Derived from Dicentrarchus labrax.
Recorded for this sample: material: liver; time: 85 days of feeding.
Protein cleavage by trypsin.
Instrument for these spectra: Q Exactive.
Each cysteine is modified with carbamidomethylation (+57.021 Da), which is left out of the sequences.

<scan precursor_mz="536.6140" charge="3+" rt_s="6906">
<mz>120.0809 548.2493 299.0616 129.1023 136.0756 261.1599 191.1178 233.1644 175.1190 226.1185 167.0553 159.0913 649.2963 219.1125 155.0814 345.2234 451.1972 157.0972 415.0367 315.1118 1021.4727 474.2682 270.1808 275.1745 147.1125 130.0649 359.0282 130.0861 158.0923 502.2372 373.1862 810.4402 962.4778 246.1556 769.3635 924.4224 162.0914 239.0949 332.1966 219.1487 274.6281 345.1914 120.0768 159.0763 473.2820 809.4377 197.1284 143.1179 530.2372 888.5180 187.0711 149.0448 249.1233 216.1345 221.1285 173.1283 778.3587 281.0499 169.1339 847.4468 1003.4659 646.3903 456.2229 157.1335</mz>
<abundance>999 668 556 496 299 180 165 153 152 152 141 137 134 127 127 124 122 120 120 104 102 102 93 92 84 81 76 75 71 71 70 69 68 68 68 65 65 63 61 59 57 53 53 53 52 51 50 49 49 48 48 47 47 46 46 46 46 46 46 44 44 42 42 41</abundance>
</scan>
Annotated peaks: 147.1125 y1, 451.1972 y4, 548.2493 y5, 274.6281 y5++, 649.2963 y6, 924.4224 y9, 1021.4727 y10, 157.0972 b2, 270.1808 b3, 130.0861 y1-NH3, 216.1345 y2-H2O, 530.2372 y5-H2O, 778.3587 y7-H2O, 1003.4659 y10-H2O, 502.2372 y10-H2O++, 129.1023 a2, 155.0814 int PG, 169.1339 int VP-CO, 191.1178 int FA-CO, 197.1284 int VP, 219.1125 int FA, 221.1285 int FT-CO, 226.1185 int PGA, 233.1644 int LF-CO, 249.1233 int FT, 261.1599 int LF, 315.1118 int PGC, 332.1966 int LFA, 373.1862 int PGAF, 120.0809 immonium F
Potential peptides:
1. GVLFAVPGAFTPGCSK | confident
Mods: only the fixed ones; Chemical formula: C74H114N18O20S; Intensity explained: 60%; Bond coverage: 8 of 15